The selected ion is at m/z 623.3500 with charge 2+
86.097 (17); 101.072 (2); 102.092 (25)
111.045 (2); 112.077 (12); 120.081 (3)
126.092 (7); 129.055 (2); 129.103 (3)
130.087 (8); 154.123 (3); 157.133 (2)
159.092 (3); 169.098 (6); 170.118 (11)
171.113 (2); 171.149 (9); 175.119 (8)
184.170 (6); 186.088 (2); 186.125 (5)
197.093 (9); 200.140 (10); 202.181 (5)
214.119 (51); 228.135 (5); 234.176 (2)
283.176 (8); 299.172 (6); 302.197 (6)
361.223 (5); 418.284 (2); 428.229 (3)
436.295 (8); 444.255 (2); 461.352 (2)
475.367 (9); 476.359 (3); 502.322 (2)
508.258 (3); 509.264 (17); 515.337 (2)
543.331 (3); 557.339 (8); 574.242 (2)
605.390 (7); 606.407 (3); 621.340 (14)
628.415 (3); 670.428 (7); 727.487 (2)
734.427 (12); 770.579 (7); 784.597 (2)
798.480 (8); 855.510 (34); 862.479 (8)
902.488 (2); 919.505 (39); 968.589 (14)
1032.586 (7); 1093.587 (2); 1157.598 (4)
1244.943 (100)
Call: VNIGQIIM[Oxidation]SVR
ID confidence: 99%
Close rivals: -
Modifications: oxidation on M8
Molecular formula: C53H96N16O16S
Calculated monoisotopic mass: 1244.6911 Da
Error: -4.5 ppm
Cleavages seen: 8 of 10
Neutral mass: 1244.685 Da
Order not fixed by the main ion series: V1-N2, S9-V10
Ions assigned: immonium L/I = 86.097 | immonium Q = 101.072 | y(1) = 175.119 | a(2) = 186.125 | b(2)-NH3 = 197.093 | b(2) = 214.119 | internal IGQ = 299.172 | y(3) = 361.223 | y(4)-CH4SO = 444.255 | y(4) = 508.258 | y(5)-CH4SO = 557.339 | y(5) = 621.340 | y(6)-CH4SO = 670.428 | y(6) = 734.427 | y(7)-CH4SO = 798.480 | y(8)-CH4SO = 855.510 | y(7) = 862.479 | y(8)-NH3 = 902.488 | y(8) = 919.505 | y(9)-CH4SO = 968.589 | y(9) = 1032.586

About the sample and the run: The sample was taken from Verticillium dahliae JR2. The proteins were cleaved with trypsin. The peptides were measured on Q Exactive HF. Note that fragments of known charge are reported as if singly charged.